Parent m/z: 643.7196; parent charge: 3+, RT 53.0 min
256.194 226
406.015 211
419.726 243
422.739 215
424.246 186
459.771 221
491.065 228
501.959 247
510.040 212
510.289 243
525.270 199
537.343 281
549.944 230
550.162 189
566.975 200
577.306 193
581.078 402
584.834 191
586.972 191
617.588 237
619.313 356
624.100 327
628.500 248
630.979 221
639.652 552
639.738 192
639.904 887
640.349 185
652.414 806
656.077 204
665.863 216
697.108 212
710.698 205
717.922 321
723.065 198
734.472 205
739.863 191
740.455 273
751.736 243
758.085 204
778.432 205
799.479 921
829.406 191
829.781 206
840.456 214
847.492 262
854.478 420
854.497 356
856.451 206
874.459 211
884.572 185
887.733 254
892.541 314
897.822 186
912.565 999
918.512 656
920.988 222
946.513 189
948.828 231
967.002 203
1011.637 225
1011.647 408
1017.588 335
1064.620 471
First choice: (ac)-ALLRGVFIVAAKRTPFGA
Match probability: 0.90
Not ruled out: none in contention
Precursor error: +0.5 ppm
Matched intensity: 24%
Backbone bonds with an ion: 5 of 17
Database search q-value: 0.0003
From protein: 3-ketoacyl-CoA thiolase, mitochondrial (Acaa2, Q8BWT1)
Protein positions: 2-19
Protein's organism: Mus musculus
Measured neutral mass: 1928.137 Da
Ion assignments: 424.246 is y8 2+, 652.414 is b6, 799.479 is b7, 847.492 is y8, 884.572 is a8, 912.565 is b8, 918.512 is y9, 1011.637 is b9, 1017.588 is y10

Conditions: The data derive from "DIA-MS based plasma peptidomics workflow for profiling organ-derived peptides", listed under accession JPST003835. organism=Mus musculus. Sample conditions: material: liver; extract: endogenous peptide extract. Protease: none. Run on timsTOF HT.